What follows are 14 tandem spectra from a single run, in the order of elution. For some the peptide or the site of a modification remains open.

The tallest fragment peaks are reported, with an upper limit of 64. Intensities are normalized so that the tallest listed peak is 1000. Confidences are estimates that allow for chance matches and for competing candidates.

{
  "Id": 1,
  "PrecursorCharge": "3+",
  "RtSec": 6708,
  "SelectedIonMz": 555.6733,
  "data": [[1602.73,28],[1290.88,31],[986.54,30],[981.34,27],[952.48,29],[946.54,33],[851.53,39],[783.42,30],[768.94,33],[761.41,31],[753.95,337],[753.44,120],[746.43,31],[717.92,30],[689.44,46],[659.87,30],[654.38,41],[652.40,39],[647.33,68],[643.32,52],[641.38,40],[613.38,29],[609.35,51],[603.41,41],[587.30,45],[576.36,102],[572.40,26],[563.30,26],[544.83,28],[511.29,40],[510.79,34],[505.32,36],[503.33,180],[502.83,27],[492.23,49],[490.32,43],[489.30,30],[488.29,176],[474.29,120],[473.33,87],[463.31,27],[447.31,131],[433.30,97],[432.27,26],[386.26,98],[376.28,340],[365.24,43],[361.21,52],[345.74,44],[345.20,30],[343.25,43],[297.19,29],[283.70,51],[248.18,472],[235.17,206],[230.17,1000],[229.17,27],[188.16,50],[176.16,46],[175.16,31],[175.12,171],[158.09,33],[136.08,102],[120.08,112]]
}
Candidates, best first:
* [TMT6plex]-MK[TMT6plex]QELEAK[TMT6plex] with an M+1 precursor (almost certain)
Modifications: a TMT 6/10/11-plex tag on the N-terminus, a TMT 6/10/11-plex tag on K2 and a TMT 6/10/11-plex tag on K8
Elemental formula: C65[13C]12H133N14[15N]3O20S
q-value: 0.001
Observed mass: 1663.998 Da (M+1 peak)
Explained peaks: {"y1": 376.28, "y2": 447.31, "y3": 576.36, "y4": 689.44, "y6": 946.54, "y7^2": 652.40, "b1": 361.21, "b4^2": 488.29, "b5^2": 544.83, "b6^2": 609.35, "cleaved tag": 230.17}

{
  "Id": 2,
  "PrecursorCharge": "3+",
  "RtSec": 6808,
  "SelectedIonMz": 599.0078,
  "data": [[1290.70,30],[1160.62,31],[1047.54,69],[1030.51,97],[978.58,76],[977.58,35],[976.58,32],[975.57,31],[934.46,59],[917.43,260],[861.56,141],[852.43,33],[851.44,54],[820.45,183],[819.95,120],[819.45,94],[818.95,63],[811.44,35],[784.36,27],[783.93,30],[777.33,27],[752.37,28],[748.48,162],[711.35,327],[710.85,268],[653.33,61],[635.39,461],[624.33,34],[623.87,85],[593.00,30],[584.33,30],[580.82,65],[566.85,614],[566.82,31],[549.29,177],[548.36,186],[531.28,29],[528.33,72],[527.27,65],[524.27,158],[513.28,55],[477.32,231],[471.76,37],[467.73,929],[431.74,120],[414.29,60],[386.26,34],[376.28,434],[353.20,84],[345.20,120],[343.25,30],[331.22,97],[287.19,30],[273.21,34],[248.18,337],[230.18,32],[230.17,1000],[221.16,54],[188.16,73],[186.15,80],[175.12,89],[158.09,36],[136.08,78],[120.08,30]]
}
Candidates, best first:
* [TMT6plex]-TW[Dioxidation]RNDLISATK[TMT6plex] (highly likely)
Modifications: a TMT 6/10/11-plex tag on the N-terminus, dioxidation on W2 and a TMT 6/10/11-plex tag on K11
Elemental formula: C73[13C]8H133N19[15N]2O24
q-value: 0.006
Observed mass: 1794.002 Da
Explained peaks: {"y1": 376.28, "y2": 477.32, "y3": 548.36, "y4": 635.39, "y5": 748.48, "y6": 861.56, "y7": 976.58, "y9^2": 623.87, "b1": 331.22, "b2": 549.29, "b3^2": 353.20, "b5": 934.46, "b5^2": 467.73, "b6": 1047.54, "b6^2": 524.27, "b7": 1160.62, "b7^2": 580.82, "b8^2": 624.33, "b2-18": 531.28, "b5-17": 917.43, "b6-17": 1030.51, "p-18^3": 593.00, "cleaved tag": 230.17, "y7+i": 977.58}

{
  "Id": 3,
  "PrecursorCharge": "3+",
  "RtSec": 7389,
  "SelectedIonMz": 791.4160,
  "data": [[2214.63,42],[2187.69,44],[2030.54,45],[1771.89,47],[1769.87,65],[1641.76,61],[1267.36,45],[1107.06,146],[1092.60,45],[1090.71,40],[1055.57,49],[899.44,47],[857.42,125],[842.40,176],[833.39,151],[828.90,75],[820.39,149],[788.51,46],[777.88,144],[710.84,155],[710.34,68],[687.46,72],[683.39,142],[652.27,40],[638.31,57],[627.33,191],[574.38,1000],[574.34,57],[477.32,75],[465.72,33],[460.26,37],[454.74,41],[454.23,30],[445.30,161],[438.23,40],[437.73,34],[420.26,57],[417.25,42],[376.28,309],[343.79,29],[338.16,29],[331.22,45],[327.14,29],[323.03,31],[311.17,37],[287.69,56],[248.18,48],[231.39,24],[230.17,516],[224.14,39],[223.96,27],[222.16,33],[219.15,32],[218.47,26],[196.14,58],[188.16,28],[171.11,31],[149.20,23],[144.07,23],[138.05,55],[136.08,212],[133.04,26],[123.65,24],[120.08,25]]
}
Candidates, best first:
* [TMT6plex]-TEEREIQC[Carbamidomethyl]SGYTLPTK[TMT6plex] with an M+2 precursor (almost certain)
Modifications: a TMT 6/10/11-plex tag on the N-terminus, carbamidomethylation on C8 and a TMT 6/10/11-plex tag on K16
Elemental formula: C96[13C]8H170N24[15N]2O34S
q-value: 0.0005
Observed mass: 2371.226 Da (M+2 peak)
Explained peaks: {"y1": 376.28, "y2": 477.32, "y3": 574.38, "y3^2": 287.69, "y4": 687.46, "y5": 788.51, "b1": 331.22, "b2": 460.26, "b5^2": 437.73, "b8^2": 638.31, "b10^2": 710.34, "b12^2": 842.40, "b5-17": 857.42, "b12-18^2": 833.39, "Imm-C(cam)": 133.04, "Imm-Y": 136.08, "cleaved tag": 230.17, "b5^2+i": 438.23, "b10^2+i": 710.84}

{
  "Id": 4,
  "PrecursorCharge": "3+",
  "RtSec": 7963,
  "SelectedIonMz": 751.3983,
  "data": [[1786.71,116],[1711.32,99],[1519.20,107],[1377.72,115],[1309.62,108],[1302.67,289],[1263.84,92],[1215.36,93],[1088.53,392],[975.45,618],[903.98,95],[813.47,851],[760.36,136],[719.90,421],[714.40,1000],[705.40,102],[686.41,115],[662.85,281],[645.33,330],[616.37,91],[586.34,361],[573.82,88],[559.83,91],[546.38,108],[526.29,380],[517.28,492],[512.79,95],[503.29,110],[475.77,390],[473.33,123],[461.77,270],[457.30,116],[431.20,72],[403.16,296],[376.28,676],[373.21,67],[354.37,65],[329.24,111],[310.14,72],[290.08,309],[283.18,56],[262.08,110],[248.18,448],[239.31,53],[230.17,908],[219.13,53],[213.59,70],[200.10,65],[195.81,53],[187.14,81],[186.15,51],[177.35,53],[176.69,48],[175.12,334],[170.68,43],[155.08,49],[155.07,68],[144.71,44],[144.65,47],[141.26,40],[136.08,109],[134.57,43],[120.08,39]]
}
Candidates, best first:
* [TMT6plex]-VQEQVHTLLSQDQAQ[Deamidated]AAR (highly likely)
* [TMT6plex]-VQEQVHTLLSQDQ[Deamidated]AQAAR (less likely)
Modifications: a TMT 6/10/11-plex tag on the N-terminus and deamidation on Q15
Elemental formula: C92[13C]4H159N28[15N]O33
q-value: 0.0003
Observed mass: 2251.173 Da
Explained peaks, assuming the first: {"y1": 175.12, "y6": 645.33, "y7": 760.36, "y9": 975.45, "y10": 1088.53, "y12": 1302.67, "b1": 329.24, "b2": 457.30, "b3": 586.34, "b4": 714.40, "b5": 813.47, "b6^2": 475.77, "b7^2": 526.29, "b14^2": 903.98, "b8-18^2": 573.82, "a4": 686.41, "int(QA)": 200.10, "cleaved tag": 230.17}

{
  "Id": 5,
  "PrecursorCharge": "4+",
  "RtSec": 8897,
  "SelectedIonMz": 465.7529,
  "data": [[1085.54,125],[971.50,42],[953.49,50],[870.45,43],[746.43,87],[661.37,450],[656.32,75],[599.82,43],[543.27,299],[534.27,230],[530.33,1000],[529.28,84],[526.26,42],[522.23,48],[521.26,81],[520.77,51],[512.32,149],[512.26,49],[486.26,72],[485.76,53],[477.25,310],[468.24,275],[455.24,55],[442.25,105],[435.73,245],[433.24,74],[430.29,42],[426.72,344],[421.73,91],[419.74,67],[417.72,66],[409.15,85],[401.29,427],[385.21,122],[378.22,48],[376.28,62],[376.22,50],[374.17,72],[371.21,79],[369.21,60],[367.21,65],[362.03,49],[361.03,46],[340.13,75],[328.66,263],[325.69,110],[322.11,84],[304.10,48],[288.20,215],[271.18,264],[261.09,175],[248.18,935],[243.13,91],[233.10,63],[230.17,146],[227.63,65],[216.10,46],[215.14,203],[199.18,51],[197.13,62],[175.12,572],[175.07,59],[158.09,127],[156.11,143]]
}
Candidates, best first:
* [TMT6plex]-DSHSLTTNIMEILR with an M+1 precursor (almost certain)
Modifications: a TMT 6/10/11-plex tag on the N-terminus
Elemental formula: C76[13C]4H136N21[15N]O26S
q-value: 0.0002
Observed mass: 1858.982 Da (M+1 peak)
Explained peaks: {"y1": 175.12, "y2": 288.20, "y3": 401.29, "y4": 530.33, "y5": 661.37, "b4": 656.32, "b4^2": 328.66, "b5^2": 385.21, "b6": 870.45, "b6^2": 435.73, "b7": 971.50, "b7^2": 486.26, "b8": 1085.54, "b8^2": 543.27, "b9^2": 599.82, "y1-17": 158.09, "y2-17": 271.18, "y4-18": 512.32, "b6-18^2": 426.72, "b7-18": 953.49, "b7-18^2": 477.25, "b8-18^2": 534.27, "int(LT-18)": 197.13, "int(LT)": 215.14, "int(TN)": 216.10, "int(ME-28)": 233.10, "int(EI)": 243.13, "int(ME)": 261.09, "int(IME)": 374.17, "cleaved tag": 230.17}

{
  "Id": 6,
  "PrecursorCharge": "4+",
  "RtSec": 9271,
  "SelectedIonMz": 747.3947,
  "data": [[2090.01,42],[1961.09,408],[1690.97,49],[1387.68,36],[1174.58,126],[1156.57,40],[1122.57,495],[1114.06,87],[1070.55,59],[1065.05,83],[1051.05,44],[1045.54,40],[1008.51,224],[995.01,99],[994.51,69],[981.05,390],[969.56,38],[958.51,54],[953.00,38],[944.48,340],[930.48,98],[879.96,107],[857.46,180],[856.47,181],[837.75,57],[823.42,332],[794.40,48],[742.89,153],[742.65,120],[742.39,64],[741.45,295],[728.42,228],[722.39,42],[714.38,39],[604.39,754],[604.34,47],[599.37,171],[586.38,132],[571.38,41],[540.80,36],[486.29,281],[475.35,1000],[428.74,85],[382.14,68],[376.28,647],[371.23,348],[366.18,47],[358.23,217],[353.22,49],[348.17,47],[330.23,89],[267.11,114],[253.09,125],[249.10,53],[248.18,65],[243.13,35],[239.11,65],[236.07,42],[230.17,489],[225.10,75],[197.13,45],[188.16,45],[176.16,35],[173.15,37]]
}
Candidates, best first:
* [TMT6plex]-QQLEETSEIRSDLEQLDHEVK[TMT6plex] with an M+2 precursor (almost certain)
Modifications: a TMT 6/10/11-plex tag on the N-terminus and a TMT 6/10/11-plex tag on K21
Elemental formula: C121[13C]8H212N32[15N]2O46
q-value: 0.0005
Observed mass: 2985.550 Da (M+2 peak)
Explained peaks: {"y1": 376.28, "y2": 475.35, "y3": 604.39, "y4": 741.45, "y4^2": 371.23, "y5": 856.47, "y5^2": 428.74, "y6": 969.56, "y13^3": 604.34, "b1": 358.23, "b2": 486.29, "b3": 599.37, "b4": 728.42, "b5": 857.46, "b6": 958.51, "b7": 1045.54, "b8": 1174.58, "b10^2": 722.39, "b12^2": 823.42, "b13^2": 879.96, "b14^2": 944.48, "b15^2": 1008.51, "b16^2": 1065.05, "b17^2": 1122.57, "b18^3": 794.40, "y3-18": 586.38, "y7-17^2": 540.80, "b8-18": 1156.57, "b17-17^2": 1114.06, "a1": 330.23, "a3": 571.38, "p-18^4": 742.39, "p-17^4": 742.65, "int(DH-28)": 225.10, "int(HE-28)": 239.11, "int(LE)": 243.13, "int(HE-18)": 249.10, "int(DH)": 253.09, "int(HE)": 267.11, "int(LDH)": 366.18, "int(DHE)": 382.14, "cleaved tag": 230.17, "p-17^4+i": 742.89}

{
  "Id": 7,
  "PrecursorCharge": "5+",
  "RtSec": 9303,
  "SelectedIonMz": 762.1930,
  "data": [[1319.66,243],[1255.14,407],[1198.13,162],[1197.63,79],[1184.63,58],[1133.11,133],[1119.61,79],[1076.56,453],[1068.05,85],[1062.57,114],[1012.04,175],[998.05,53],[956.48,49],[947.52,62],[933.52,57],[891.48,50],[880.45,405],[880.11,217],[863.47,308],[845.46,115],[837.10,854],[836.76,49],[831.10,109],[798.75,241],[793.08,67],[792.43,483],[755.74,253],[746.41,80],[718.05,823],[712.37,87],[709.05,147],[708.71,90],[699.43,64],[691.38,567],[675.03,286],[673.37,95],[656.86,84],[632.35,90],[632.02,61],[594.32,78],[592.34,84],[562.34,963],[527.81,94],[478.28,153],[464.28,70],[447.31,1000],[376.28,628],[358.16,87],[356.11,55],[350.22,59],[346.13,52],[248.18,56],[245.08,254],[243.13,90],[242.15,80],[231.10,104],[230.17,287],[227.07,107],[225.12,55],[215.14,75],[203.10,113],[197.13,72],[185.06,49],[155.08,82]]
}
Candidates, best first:
* [TMT6plex]-RALEQQVEEM[Oxidation]RTQLEELEDELQATEDAK[TMT6plex] with an M+1 precursor (highly likely)
Modifications: a TMT 6/10/11-plex tag on the N-terminus, oxidation on M10 and a TMT 6/10/11-plex tag on K28
Elemental formula: C153[13C]8H267N41[15N]2O60S
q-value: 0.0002
Observed mass: 3805.929 Da (M+1 peak)
Explained peaks: {"y1": 376.28, "y2": 447.31, "y3": 562.34, "y4": 691.38, "y5": 792.43, "y6": 863.47, "b4": 699.43, "b4^2": 350.22, "b6^2": 478.28, "b7^2": 527.81, "b8^2": 592.34, "b9^2": 656.86, "y4-18": 673.37, "y6-18": 845.46, "int(TED)": 346.13, "int(VEE)": 358.16, "cleaved tag": 230.17}

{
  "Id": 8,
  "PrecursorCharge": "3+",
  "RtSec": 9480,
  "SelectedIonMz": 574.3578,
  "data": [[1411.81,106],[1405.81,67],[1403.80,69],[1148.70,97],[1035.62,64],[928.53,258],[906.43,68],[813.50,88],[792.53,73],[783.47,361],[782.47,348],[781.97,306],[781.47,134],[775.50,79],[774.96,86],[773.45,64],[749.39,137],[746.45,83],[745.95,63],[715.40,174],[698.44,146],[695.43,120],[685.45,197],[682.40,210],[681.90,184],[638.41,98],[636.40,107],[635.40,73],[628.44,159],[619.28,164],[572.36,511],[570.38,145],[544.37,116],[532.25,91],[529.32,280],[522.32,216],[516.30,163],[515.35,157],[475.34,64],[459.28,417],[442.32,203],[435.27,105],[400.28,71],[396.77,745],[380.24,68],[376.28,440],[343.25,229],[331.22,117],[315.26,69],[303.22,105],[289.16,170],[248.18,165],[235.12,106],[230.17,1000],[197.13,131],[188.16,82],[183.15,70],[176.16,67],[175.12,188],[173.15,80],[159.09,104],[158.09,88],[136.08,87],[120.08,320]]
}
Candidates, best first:
* [TMT6plex]-TQIIQDFLRK[TMT6plex] with an M+1 precursor (almost certain)
Modifications: a TMT 6/10/11-plex tag on the N-terminus and a TMT 6/10/11-plex tag on K10
Elemental formula: C73[13C]8H136N18[15N]2O20
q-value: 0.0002
Observed mass: 1720.052 Da (M+1 peak)
Explained peaks: {"y1": 376.28, "y4": 792.53, "y4^2": 396.77, "y6": 1035.62, "y7": 1148.70, "y9^2": 695.43, "b1": 331.22, "b2": 459.28, "b3": 572.36, "b4": 685.45, "b5": 813.50, "b6": 928.53, "y2-17": 515.35, "y3-17": 628.44, "y4-17": 775.50, "a1": 303.22, "a3": 544.37, "Imm-F": 120.08, "cleaved tag": 230.17}

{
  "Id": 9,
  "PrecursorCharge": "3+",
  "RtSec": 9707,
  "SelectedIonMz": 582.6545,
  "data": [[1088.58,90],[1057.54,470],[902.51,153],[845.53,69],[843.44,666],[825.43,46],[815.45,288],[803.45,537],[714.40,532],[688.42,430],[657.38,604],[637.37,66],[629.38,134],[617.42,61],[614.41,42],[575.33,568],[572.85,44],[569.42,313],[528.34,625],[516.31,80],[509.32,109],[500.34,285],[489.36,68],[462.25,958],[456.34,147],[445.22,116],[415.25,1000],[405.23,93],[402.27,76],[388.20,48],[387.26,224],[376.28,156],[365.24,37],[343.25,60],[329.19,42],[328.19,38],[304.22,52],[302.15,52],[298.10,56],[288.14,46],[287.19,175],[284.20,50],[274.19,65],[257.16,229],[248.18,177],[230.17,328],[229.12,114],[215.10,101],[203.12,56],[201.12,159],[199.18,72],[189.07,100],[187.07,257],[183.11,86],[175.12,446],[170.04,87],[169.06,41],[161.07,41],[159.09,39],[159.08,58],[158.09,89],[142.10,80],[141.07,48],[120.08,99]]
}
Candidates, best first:
* [TMT6plex]-GQIEGEVDLIGMVR with an M+1 precursor (almost certain)
Modifications: a TMT 6/10/11-plex tag on the N-terminus
Elemental formula: C72[13C]4H130N19[15N]O24S
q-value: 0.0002
Observed mass: 1744.942 Da (M+1 peak)
Explained peaks: {"y1": 175.12, "y2": 274.19, "y3": 405.23, "y4": 462.25, "y5": 575.33, "y6": 688.42, "y7": 803.45, "y8": 902.51, "y10": 1088.58, "b1": 287.19, "b2": 415.25, "b3": 528.34, "b4": 657.38, "b5": 714.40, "b6": 843.44, "b8": 1057.54, "y1-17": 158.09, "y2-17": 257.16, "y3-17": 388.20, "y4-17": 445.22, "b6-18": 825.43, "a2": 387.26, "a3": 500.34, "a4": 629.38, "a6": 815.45, "int(EG-28)": 159.08, "int(GM-28)": 161.07, "int(EG-18)": 169.06, "int(EG)": 187.07, "int(GM)": 189.07, "int(EV-28)": 201.12, "int(VD)": 215.10, "int(EV)": 229.12, "int(LIG)": 284.20, "int(GMV)": 288.14, "int(IGM)": 302.15, "int(VDL)": 328.19, "cleaved tag": 230.17}

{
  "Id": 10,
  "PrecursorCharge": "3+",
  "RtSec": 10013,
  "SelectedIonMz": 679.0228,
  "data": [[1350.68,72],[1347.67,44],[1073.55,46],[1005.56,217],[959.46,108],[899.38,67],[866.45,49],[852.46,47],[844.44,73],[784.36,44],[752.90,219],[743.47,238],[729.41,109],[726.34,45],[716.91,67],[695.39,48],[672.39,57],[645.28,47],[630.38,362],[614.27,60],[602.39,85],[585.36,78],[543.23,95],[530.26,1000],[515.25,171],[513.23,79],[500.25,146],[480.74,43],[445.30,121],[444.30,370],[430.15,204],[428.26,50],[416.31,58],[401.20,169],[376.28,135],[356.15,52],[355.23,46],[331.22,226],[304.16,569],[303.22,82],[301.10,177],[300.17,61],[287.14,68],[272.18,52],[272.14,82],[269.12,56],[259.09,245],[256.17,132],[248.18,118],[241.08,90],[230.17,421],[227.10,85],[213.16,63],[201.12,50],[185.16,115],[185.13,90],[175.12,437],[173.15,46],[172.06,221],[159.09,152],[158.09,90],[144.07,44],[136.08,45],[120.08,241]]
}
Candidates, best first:
* [TMT6plex]-TLWLFDIDRDPEER with an M+1 precursor (almost certain)
Modifications: a TMT 6/10/11-plex tag on the N-terminus
Elemental formula: C89[13C]4H141N22[15N]O28
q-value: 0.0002
Observed mass: 2034.047 Da (M+1 peak)
Explained peaks: {"y1": 175.12, "y2": 304.16, "y4": 530.26, "y5": 645.28, "y6^2": 401.20, "y8^2": 515.25, "b1": 331.22, "b2": 444.30, "b3": 630.38, "b4": 743.47, "b6": 1005.56, "b9^2": 695.39, "b10^2": 752.90, "y1-17": 158.09, "y2-17": 287.14, "y4-17": 513.23, "y6-17": 784.36, "y7-17": 899.38, "a1": 303.22, "a2": 416.31, "a3": 602.39, "int(PE)": 227.10, "int(EE-18)": 241.08, "int(EE)": 259.09, "int(DR)": 272.14, "int(LW-28)": 272.18, "int(LW)": 300.17, "int(PEE)": 356.15, "int(DIDR)": 500.25, "Imm-F": 120.08, "Imm-W": 159.09, "cleaved tag": 230.17}

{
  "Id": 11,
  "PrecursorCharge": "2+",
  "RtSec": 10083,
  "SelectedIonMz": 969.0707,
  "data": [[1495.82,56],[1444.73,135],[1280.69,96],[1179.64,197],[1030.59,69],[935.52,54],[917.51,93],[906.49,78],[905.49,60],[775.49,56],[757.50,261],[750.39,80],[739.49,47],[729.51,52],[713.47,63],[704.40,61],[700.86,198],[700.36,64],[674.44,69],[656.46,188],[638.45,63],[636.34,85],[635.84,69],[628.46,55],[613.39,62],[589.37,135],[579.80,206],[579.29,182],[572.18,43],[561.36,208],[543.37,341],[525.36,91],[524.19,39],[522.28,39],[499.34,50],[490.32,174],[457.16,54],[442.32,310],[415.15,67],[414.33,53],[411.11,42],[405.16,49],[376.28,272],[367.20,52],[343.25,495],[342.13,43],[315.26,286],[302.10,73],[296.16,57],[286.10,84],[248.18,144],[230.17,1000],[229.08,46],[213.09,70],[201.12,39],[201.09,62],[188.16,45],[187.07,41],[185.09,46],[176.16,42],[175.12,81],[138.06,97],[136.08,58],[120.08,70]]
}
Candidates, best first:
* [TMT6plex]-IVTLTPFC[Carbamidomethyl]TIANK[TMT6plex] with an M+1 precursor (almost certain)
Modifications: a TMT 6/10/11-plex tag on the N-terminus, carbamidomethylation on C8 and a TMT 6/10/11-plex tag on K13
Elemental formula: C83[13C]8H152N18[15N]2O23S
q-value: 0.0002
Observed mass: 1936.127 Da (M+1 peak)
Explained peaks: {"y1": 376.28, "y2": 490.32, "y3": 561.36, "y4": 674.44, "y5": 775.49, "y6": 935.52, "y8": 1179.64, "y9": 1280.69, "b1": 343.25, "b2": 442.32, "b3": 543.37, "b4": 656.46, "b5": 757.50, "y6-18": 917.51, "b3-18": 525.36, "b4-18": 638.45, "b5-18": 739.49, "a1": 315.26, "a2": 414.33, "a4": 628.46, "a5": 729.51, "int(VT)": 201.12, "int(PFC[Carbamidomethyl])": 405.16, "Imm-F": 120.08, "cleaved tag": 230.17}

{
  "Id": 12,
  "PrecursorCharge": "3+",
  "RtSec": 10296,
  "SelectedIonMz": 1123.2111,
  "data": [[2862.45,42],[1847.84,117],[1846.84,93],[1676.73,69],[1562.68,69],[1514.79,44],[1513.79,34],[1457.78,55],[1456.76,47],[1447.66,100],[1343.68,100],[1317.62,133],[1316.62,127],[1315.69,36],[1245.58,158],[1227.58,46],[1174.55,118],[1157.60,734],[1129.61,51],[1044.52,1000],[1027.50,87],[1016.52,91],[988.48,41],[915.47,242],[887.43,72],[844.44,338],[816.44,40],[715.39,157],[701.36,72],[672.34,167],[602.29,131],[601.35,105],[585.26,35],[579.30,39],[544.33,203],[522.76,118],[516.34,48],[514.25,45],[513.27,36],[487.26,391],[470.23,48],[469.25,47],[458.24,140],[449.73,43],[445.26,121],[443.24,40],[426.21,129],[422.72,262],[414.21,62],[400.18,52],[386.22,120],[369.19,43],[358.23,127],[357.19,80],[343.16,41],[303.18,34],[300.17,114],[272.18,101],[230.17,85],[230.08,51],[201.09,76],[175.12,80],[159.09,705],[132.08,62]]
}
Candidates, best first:
* [TMT6plex]-QSVGNEAEIWLGLNDM[Oxidation]AAEGTWVDMTGAR with an M+1 precursor (about even)
* [TMT6plex]-QSVGNEAEIWLGLNDMAAEGTWVDM[Oxidation]TGAR with an M+1 precursor (about even)
Observed mass: 3366.611 Da (M+1 peak)
Explained peaks, assuming the first: {"y1": 175.12, "y3": 303.18, "b1": 358.23, "b2": 445.26, "b3": 544.33, "b4": 601.35, "b5": 715.39, "b6": 844.44, "b7": 915.47, "b8": 1044.52, "b9": 1157.60, "b10": 1343.68, "b11": 1456.76, "b12": 1513.79, "y4-18": 386.22, "y14-64": 1447.66, "y15-64": 1562.68, "y16-64": 1676.73, "y18-64": 1846.84, "b8-17": 1027.50, "a3": 516.34, "a6": 816.44, "a8": 1016.52, "a9": 1129.61, "a10": 1315.69, "int(EA)": 201.09, "int(ND)": 230.08, "int(IW-28)": 272.18, "int(IW)": 300.17, "int(LND)": 343.16, "int(WLG)": 357.19, "int(VGNE)": 400.18, "Imm-W": 159.09, "cleaved tag": 230.17, "b12+i": 1514.79, "y18-64+i": 1847.84}

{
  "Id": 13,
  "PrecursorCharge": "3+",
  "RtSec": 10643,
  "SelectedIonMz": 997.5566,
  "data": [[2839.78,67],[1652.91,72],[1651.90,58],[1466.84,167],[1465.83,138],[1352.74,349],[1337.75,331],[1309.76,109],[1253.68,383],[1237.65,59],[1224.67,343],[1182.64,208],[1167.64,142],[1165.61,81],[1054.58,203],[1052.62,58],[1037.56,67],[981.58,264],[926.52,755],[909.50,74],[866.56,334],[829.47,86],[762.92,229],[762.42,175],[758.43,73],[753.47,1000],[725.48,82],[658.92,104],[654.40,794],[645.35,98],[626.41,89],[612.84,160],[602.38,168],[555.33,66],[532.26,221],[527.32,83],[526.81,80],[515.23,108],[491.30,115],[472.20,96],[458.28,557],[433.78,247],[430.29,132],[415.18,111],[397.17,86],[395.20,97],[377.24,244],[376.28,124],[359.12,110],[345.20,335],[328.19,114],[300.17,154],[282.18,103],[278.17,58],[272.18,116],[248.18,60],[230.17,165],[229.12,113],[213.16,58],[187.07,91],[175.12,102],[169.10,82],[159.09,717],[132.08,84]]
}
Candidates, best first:
* [TMT6plex]-DIPVVIDADGLWLVAQQPALIHGYR with an M+2 precursor (almost certain)
Modifications: a TMT 6/10/11-plex tag on the N-terminus
Elemental formula: C136[13C]4H219N34[15N]O37
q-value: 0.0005
Observed mass: 2989.648 Da (M+2 peak)
Explained peaks: {"y1": 175.12, "y3": 395.20, "y4": 532.26, "y5": 645.35, "y6": 758.43, "y7": 829.47, "y8": 926.52, "y9": 1054.58, "y10": 1182.64, "y11": 1253.68, "y12": 1352.74, "y13": 1465.83, "y14": 1651.90, "b1": 345.20, "b2": 458.28, "b3": 555.33, "b4": 654.40, "b5": 753.47, "b6": 866.56, "b7": 981.58, "b8": 1052.62, "b9": 1167.64, "b10": 1224.67, "b11": 1337.75, "y4-17": 515.23, "y8-17": 909.50, "y9-17": 1037.56, "y10-17": 1165.61, "a2": 430.29, "a4": 626.41, "a5": 725.48, "a11": 1309.76, "int(PA)": 169.10, "int(DA)": 187.07, "int(VI)": 213.16, "int(ID)": 229.12, "int(LW-28)": 272.18, "int(PAL)": 282.18, "int(LW)": 300.17, "int(VID)": 328.19, "int(DADG)": 359.12, "int(IDAD)": 415.18, "Imm-W": 159.09, "cleaved tag": 230.17, "y13+i": 1466.84, "y14+i": 1652.91}

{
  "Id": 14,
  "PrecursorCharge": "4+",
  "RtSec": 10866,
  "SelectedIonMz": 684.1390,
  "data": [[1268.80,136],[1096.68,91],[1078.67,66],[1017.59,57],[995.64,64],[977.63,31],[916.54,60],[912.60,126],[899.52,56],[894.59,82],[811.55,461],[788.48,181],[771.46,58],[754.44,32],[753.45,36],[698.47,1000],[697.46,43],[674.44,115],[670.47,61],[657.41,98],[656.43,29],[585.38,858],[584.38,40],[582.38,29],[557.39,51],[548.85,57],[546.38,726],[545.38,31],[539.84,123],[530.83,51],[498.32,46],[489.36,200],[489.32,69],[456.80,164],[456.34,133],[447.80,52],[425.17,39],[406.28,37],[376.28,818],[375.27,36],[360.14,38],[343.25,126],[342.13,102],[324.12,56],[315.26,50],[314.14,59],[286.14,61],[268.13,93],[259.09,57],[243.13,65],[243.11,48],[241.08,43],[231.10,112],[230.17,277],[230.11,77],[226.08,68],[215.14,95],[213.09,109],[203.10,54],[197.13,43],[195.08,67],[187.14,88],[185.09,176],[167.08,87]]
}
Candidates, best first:
* [TMT6plex]-LLEIITTTIEETETQNQGIK[TMT6plex] with an M+1 precursor (almost certain)
Modifications: a TMT 6/10/11-plex tag on the N-terminus and a TMT 6/10/11-plex tag on K20
Elemental formula: C114[13C]8H208N26[15N]2O41
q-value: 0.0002
Observed mass: 2732.527 Da (M+1 peak)
Explained peaks: {"y1": 376.28, "y2": 489.36, "y3": 546.38, "y4": 674.44, "y5": 788.48, "y6": 916.54, "y7": 1017.59, "b1": 343.25, "b2": 456.34, "b3": 585.38, "b4": 698.47, "b5": 811.55, "b6": 912.60, "y4-18": 656.43, "y4-17": 657.41, "y5-17": 771.46, "y6-17": 899.52, "b6-18": 894.59, "b7-18": 995.64, "b8-18": 1096.68, "a1": 315.26, "a3": 557.39, "a4": 670.47, "int(TT-18)": 185.09, "int(IT-28)": 187.14, "int(IT-18)": 197.13, "int(TT)": 203.10, "int(ET-18)": 213.09, "int(IT)": 215.14, "int(TQ)": 230.11, "int(ET)": 231.10, "int(EE-18)": 241.08, "int(QN)": 243.11, "int(LE)": 243.13, "int(EE)": 259.09, "int(EET-18)": 342.13, "int(EET)": 360.14, "cleaved tag": 230.17}

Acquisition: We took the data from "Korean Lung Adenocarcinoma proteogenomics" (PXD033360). Organism: Homo sapiens. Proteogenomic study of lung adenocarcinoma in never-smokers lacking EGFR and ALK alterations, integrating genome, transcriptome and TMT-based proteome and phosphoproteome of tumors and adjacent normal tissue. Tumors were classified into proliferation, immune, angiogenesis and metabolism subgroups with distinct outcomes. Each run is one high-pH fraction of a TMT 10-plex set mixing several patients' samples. Experimental condition: material: lung tissue; clinical group: never-smoker lung adenocarcinoma without EGFR or ALK alteration; extract: tryptic peptides, high-pH reversed-phase fraction, global proteome; fraction: 7. Protease: trypsin. Instrument = Q Exactive; fragmentation = HCD.